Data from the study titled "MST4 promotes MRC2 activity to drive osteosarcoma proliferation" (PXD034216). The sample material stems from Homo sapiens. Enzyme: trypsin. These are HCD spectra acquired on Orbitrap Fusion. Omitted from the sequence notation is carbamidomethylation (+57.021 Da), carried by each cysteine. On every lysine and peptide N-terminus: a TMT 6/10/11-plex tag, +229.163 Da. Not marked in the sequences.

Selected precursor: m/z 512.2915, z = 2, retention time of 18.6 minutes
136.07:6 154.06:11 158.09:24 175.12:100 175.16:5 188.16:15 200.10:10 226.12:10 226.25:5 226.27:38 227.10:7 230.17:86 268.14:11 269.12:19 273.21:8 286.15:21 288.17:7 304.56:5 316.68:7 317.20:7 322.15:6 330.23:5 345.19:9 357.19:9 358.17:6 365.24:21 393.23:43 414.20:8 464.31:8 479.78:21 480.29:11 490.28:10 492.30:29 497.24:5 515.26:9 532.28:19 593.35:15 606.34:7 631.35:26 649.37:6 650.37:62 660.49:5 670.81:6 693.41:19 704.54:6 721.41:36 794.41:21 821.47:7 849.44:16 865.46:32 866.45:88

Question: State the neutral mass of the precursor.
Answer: Evaluating 2 × (m/z − 1.00728) gives 1022.568 Da.

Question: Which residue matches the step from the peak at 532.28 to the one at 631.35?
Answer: The step is 99.07; valine (V) has residue mass 99.07 and matches it.

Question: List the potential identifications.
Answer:
* YVTGAQR [confident, 98%]

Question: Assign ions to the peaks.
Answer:
136.07 → Imm-Y
158.09 → y1-NH3
175.12 → y1
200.10 → int. AQ
230.17 → tag ion
286.15 → y2-NH3
357.19 → y3-NH3
365.24 → a1
393.23 → b1
464.31 → a2
492.30 → b2
515.26 → y5-NH3
532.28 → y5
593.35 → b3
631.35 → y6
650.37 → b4
693.41 → a5
721.41 → b5

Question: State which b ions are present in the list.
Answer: b1, b2, b3, b4 and b5.